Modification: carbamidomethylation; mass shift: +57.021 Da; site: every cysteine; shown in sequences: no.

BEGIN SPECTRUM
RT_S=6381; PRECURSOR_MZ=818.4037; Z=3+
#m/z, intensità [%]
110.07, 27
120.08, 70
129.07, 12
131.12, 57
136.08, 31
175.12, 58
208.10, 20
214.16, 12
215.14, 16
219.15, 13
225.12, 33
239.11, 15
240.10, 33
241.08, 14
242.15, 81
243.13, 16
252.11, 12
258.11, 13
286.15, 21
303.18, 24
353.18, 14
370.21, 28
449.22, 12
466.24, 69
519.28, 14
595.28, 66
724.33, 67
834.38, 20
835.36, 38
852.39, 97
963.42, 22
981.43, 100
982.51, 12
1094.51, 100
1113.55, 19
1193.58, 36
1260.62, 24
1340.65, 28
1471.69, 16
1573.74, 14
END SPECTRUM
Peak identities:
175.12 y1 +R
303.18 y2 +Q
466.24 y3 +Y
595.28 y4 +E
724.33 y5 +E
852.39 y6 +Q
981.43 y7 +E
1094.51 y8 +L
1193.58 y9 +V
1340.65 y10 +F
1471.69 y11 +M
242.15 b2 +LQ
370.21 b3 +Q
982.51 b8
1113.55 b9 +M
1260.62 b10 +F
286.15 y2-NH3
449.22 y3-NH3
834.38 y6-H2O
835.36 y6-NH3
963.42 y7-H2O
225.12 b2-NH3
353.18 b3-NH3
214.16 a2
215.14 int. LE-CO
239.11 int. HT
240.10 int. EQ-H2O
243.13 int. LE
252.11 int. NH
258.11 int. EQ
110.07 imm(H)
120.08 imm(F)
136.08 imm(Y)
Possible identities:
- LQQLFNHTMFVLEQEEYQR (prob. 99%)
Modifications: none | Chemical formula: C110H165N29O33S | Explained intensity: 89% | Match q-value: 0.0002 | Protein match: Myosin-14 (Myh14, Q6URW6) | Location: 506-524 | Precursor neutral mass: 2452.189 Da

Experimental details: Sample organism: Mus musculus. Experimental condition: strain: C57BL/6J; material: isolated lung alveolar type 2 cells; genotype: Sftpc I73T knock-in with Emc3 deletion in AT2 cells (I73T/CreERT;Emc3 flox/flox). Cleavage enzyme: trypsin. The instrument in this experiment was Q Exactive HF; ions were fragmented by HCD.